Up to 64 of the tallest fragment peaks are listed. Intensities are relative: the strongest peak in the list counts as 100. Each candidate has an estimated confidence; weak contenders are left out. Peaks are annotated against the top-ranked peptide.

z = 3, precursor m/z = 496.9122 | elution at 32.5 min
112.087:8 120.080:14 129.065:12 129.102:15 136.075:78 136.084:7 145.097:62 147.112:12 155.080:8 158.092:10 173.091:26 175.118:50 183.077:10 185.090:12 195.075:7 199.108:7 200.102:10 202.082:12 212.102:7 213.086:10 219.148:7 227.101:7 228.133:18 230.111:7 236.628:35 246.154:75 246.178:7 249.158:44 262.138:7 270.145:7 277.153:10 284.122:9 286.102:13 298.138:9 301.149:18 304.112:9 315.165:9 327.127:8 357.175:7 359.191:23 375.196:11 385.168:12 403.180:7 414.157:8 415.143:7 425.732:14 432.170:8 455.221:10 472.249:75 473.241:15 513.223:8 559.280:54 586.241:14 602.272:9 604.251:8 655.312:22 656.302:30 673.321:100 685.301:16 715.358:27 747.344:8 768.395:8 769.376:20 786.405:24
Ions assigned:
ion	m/z
imm R-NH3	112.087
a(2)	145.097
b(2)-H2O	155.080
y(1)-NH3	158.092
b(2)	173.091
y(1)	175.118
int(SP)	185.090
int(PE-CO)	199.108
int(AQ)	200.102
int(NS)	202.082
int(QT-H2O)	212.102
int(PE)	227.101
int(LN)	228.133
int(QT)	230.111
y(4)++	236.628
y(2)	246.154
b(3)-NH3	284.122
int(TDS-H2O)	286.102
int(PEA)	298.138
b(3)	301.149
int(TDS)	304.112
int(LNS)	315.165
y(3)	375.196
b(4)-NH3	385.168
int(TDSV)	403.180
int(QTDS)	432.170
y(4)-NH3	455.221
y(4)	472.249
y(5)	559.280
b(6)-H2O	586.241
b(6)	604.251
y(6)-H2O	655.312
y(6)-NH3	656.302
y(6)	673.321
y(7)-H2O	768.395
y(7)-NH3	769.376
y(7)	786.405
Peptide call: TAQTDSVLNSPEAR
ID confidence: high, 99%
PTMs: none | Calculated mass: 1487.7216 Da | Precursor mass error: -4.6 ppm | Explained intensity: 67% | Bonds covered: 10 of 13 | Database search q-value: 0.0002 | Observed mass: 1487.715 Da | Order not shown by the fragments: T1-A2, T4-S6

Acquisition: Sample source (organism): Nitrospira moscoviensis. The sample: run type: fraction series; strain: M-1; genome: NZ_CP011801.1; material: cells; medium: NOB mineral salts medium with nitrite; setting: membrane bioreactor, steady state; extract: soluble protein fraction, high pH reversed-phase fractionated; fraction: high pH fraction 2. Peptides were produced with trypsin as the protease. Spectra were acquired on Q Exactive.